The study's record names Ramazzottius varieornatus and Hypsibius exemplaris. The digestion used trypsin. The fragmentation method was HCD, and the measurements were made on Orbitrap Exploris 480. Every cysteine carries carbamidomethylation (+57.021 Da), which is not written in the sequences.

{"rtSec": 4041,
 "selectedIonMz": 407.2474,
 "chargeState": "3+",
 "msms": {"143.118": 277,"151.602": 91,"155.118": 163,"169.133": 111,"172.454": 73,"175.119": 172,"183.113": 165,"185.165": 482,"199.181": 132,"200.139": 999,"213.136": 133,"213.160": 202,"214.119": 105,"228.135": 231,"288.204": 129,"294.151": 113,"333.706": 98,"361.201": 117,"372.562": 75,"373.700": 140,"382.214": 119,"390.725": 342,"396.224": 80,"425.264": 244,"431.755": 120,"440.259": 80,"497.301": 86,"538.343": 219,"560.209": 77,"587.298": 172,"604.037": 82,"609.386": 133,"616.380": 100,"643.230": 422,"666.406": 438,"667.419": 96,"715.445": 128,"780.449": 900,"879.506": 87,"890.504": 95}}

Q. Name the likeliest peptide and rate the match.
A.
- NLLVNGALHIR (prob. 99%)

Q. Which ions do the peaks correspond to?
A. y1 175.119, internal LV-CO 185.165, a2 200.139, y3 2+ 213.136, internal LV 213.160, internal VN 214.119, b2 228.135, y2 288.204, y6 2+ 333.706, y7-NH3 2+ 382.214, y7 2+ 390.725, y3 425.264, y8-NH3 2+ 431.755, y8 2+ 440.259, y4 538.343, y5 609.386, y6 666.406, y7 780.449, y8 879.506

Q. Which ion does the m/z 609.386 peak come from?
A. The ion observed at m/z 609.386 is y5. It represents the last 5 residues (ALHIR), charge 1+.

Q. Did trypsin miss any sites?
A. None present.

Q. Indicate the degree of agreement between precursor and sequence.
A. The calculated m/z is 407.2472, so the error is +0.6 ppm.